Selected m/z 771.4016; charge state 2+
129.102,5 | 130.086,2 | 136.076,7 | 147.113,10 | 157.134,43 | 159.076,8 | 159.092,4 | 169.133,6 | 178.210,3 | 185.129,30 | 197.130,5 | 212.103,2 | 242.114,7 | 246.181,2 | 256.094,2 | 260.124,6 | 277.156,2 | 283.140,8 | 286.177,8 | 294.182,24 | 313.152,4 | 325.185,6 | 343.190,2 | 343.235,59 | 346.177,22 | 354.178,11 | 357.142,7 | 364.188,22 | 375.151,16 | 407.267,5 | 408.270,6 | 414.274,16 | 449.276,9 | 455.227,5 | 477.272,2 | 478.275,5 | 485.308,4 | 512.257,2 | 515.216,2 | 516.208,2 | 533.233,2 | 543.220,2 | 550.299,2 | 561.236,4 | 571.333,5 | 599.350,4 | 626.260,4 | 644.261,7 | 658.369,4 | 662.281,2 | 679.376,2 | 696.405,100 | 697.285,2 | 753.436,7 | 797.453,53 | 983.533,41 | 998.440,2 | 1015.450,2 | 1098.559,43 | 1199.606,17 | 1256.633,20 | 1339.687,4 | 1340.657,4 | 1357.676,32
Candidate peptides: {"AITGTDWTPNAAPVK": "firm, 99%"}
Elemental formula: C69H108N18O22
Monoisotopic mass: 1540.7886 Da
Precursor mass error: +0.1 ppm
Matched intensity: 77%
Protein: Bifunctional glutamate/proline--tRNA ligase (LOC113498448, A0A7E5W0U1)
Position in protein: 1072-1086
Measured neutral mass: 1540.789 Da
What each peak is: 696.405: y7, 343.235: y3, 797.453: y8, 157.134: a2, 1098.559: y10, 983.533: y9, 1357.676: y13, 185.129: b2, 1256.633: y12, 1199.606: y11, 414.274: y4, 375.151: internal TGTD, 354.178: internal PNAA, 147.113: y1, 159.076: internal TG, 286.177: b3, 283.140: internal PNA, 242.114: internal TGT-H2O, 169.133: internal PV-CO, 325.185: b4-H2O, 260.124: internal TGT, 129.102: y1-H2O, 197.130: internal PV, 159.092: imm W, 1340.657: y13-NH3, 485.308: y5, 313.152: internal TPN, 599.350: y6, 550.299: internal PNAAPV, 212.103: internal PN, 246.181: y2, 130.086: y1-NH3, 679.376: y7-NH3

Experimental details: The study covers Spodoptera frugiperda and Trichoplusia ni. Digestion of the proteins employed trypsin. These are deconvoluted peaks, so an ion of higher charge, the precursor included, can appear at its 1+ m/z.